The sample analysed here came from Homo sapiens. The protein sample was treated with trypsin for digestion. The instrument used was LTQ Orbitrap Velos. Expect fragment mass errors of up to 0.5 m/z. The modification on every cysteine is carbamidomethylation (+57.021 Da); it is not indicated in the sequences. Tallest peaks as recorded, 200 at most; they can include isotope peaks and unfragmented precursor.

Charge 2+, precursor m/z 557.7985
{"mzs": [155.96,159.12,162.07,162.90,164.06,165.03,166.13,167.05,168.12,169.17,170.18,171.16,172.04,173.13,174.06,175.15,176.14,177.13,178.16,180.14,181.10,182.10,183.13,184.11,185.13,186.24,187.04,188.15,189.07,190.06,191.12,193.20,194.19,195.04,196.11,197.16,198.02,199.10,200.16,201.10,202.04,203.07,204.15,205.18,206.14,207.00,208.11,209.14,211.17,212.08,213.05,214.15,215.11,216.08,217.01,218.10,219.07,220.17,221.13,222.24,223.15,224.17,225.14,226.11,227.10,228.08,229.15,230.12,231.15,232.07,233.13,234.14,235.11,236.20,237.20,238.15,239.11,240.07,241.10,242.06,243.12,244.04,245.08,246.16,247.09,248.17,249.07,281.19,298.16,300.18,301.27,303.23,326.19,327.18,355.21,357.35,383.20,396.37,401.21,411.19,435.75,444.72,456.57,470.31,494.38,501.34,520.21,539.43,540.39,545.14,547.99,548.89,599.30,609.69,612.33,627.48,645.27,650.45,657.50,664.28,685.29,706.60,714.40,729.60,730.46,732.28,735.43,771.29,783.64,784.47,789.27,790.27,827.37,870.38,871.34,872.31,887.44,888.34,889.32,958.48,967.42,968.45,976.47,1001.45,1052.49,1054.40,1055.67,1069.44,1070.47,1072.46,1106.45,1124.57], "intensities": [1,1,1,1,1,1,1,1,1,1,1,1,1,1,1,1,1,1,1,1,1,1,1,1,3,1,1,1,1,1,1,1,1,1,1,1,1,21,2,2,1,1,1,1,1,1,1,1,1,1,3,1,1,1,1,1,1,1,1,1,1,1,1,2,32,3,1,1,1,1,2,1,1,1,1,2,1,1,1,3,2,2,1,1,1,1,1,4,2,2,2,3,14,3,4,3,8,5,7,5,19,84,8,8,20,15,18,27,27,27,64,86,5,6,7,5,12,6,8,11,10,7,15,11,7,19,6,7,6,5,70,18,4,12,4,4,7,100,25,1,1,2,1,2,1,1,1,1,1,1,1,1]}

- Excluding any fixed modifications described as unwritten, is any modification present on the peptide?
  Yes, as follows: a heavy SILAC label on R10.

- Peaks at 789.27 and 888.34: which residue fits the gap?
  Observed difference: 99.07. Matching residue: valine (V). Residue mass: 99.07.

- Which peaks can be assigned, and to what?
  - a2, 199.10
- b2, 227.10
- y2, 238.15
- a3, 298.16
- b3, 326.19
- a4, 355.21
- b4, 383.20
- y3, 401.21
- y8-18(2+), 435.75
- y8(2+), 444.72
- b5, 470.31
- y9(2+), 501.34
- precursor-18(2+), 548.89
- b6, 599.30
- y5, 645.27
- b7, 714.40
- y6, 732.28
- y7-18, 771.29
- y7, 789.27
- y7 M+1, 790.27
- y8-18, 870.38
- y8, 888.34
- y8 M+1, 889.32
- y9, 1001.45

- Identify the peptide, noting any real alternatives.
  LLVGSEDYGR(+6)
Probability: 90%

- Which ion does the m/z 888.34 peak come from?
  Assignment for m/z 888.34: y8, i.e. the last 8 residues (VGSEDYGR), charge 1+.

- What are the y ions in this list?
  y2, y3, y5, y6, y7, y8 and y9.